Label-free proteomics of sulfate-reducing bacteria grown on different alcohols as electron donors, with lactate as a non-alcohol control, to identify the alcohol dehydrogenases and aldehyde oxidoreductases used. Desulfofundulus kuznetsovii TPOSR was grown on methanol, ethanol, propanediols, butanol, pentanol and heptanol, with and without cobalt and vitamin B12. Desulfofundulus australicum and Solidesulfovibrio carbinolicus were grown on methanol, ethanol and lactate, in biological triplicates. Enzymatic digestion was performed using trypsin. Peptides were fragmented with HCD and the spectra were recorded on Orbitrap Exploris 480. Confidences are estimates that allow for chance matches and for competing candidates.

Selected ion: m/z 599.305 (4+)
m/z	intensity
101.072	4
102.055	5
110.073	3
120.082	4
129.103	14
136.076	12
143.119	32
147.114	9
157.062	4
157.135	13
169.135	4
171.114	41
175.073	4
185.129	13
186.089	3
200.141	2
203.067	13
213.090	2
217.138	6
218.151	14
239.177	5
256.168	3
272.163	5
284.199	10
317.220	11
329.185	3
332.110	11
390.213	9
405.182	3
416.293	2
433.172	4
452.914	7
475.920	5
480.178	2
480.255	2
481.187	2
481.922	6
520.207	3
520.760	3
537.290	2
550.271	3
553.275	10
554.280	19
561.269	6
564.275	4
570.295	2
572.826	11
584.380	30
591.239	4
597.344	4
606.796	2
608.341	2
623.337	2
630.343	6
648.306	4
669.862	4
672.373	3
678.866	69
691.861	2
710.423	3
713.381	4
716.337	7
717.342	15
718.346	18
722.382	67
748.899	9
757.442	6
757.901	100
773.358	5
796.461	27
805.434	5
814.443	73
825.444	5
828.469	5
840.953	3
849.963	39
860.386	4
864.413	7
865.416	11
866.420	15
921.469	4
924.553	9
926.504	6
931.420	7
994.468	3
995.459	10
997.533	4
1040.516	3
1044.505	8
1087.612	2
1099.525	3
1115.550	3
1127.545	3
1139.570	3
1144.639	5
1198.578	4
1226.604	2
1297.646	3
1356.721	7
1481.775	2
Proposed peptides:
- IMIHQPSGGYQGQATDIEIHAK [good]
Intensity explained: 10%; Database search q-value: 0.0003; Protein: ATP-dependent Clp protease proteolytic subunit (clpP, A0A4P6HPQ5)
Peak annotations:
m/z 147.114: y1+
m/z 218.151: y2+
m/z 597.344: y5+
m/z 710.423: y6+
m/z 825.444: y7+
m/z 926.504: y8+
m/z 997.533: y9+
m/z 623.337: b5+
m/z 921.469: b9+
m/z 606.796: b11++
m/z 129.103: y1-H2O+
m/z 200.141: y2-H2O+
m/z 1115.550: b21-H2O++
m/z 217.138: a2+
m/z 101.072: imm. Q
m/z 102.055: imm. E
m/z 110.073: imm. H
m/z 136.076: imm. Y
Apparently also in the isolation window: VAIASPDGYKPDPAVVAK, 3+, precursor 600.00. Ions: b2+ 171.114, b3+ 284.199, y3+ 317.220, y6+ 584.380, y8+ 796.461, y9+ 924.553, y11+ 1144.639, y13+ 1356.721, b15+ 1481.775